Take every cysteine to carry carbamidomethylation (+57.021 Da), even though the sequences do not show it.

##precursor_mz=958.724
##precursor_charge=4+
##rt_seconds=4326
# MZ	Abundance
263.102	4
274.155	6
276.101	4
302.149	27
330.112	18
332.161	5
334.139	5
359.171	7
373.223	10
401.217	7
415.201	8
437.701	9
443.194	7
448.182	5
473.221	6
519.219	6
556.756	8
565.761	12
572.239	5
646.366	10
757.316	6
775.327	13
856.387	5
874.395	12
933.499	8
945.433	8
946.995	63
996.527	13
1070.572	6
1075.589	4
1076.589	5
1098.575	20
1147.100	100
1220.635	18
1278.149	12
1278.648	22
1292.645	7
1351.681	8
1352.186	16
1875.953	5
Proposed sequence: QM[Oxidation]ALEEGVANAFDFPGFVPAYIRPLFCEGIGPFR
Reliability: 90%
Modifications: oxidation on M2
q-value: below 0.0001
Species: Aliivibrio salmonicida
Ions assigned: 263.102 internal-FD, 276.101 b(2), 302.149 internal-FPG, 330.112 b(3)-NH3, 332.161 internal-M[Oxidation]AL, 334.139 internal-AFD, 401.217 internal-PGFV, 443.194 b(4)-NH3, 448.182 internal-NAFD, 572.239 b(5)-NH3, 646.366 y(6), 757.316 b(7)-H2O, 775.327 b(7), 856.387 b(8)-H2O, 874.395 b(8), 945.433 b(9), 946.995 y(16)^2+, 996.527 y(17)^2+, 1098.575 y(19)^2+, 1147.100 y(20)^2+, 1220.635 y(21)^2+, 1278.149 y(22)^2+, 1278.648 y(22)^2+ iso1, 1292.645 y(11), 1351.681 y(23)^2+, 1352.186 y(23)^2+ iso1, 1875.953 y(16)-NH3

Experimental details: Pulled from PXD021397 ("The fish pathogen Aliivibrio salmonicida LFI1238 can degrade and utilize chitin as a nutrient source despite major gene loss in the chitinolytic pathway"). The sample was obtained from Aliivibrio salmonicida LFI1238. The sample: strain: LFI1238; medium: minimal medium with 1% beta-chitin as sole carbon source; time: mid-exponential phase. Protein digestion was performed with trypsin. Fragmentation: HCD; instrument: Q Exactive.